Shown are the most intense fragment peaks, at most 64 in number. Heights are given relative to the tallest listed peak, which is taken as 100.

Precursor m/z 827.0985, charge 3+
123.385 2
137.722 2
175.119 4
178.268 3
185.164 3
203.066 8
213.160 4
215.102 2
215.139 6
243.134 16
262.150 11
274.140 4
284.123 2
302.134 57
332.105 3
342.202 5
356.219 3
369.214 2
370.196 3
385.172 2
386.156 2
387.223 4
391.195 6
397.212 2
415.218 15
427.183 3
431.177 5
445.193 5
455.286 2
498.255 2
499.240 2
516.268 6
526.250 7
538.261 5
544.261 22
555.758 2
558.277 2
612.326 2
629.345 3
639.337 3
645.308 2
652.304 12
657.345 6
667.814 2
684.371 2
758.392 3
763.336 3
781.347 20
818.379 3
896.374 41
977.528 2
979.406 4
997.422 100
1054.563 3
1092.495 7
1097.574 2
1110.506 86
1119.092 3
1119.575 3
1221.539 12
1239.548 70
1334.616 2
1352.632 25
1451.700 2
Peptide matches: unassigned

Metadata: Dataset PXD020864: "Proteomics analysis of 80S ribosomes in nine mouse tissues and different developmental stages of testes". The sample material stems from Mus musculus. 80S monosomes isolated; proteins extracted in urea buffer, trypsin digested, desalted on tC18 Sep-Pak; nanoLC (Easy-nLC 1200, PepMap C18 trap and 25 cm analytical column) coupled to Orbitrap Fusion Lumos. The sample: material: kidney; time: adult; extract: 80S ribosome (monosome) proteins. Digestion enzyme: trypsin. MS2 spectra: HCD, acquired on Orbitrap Fusion Lumos.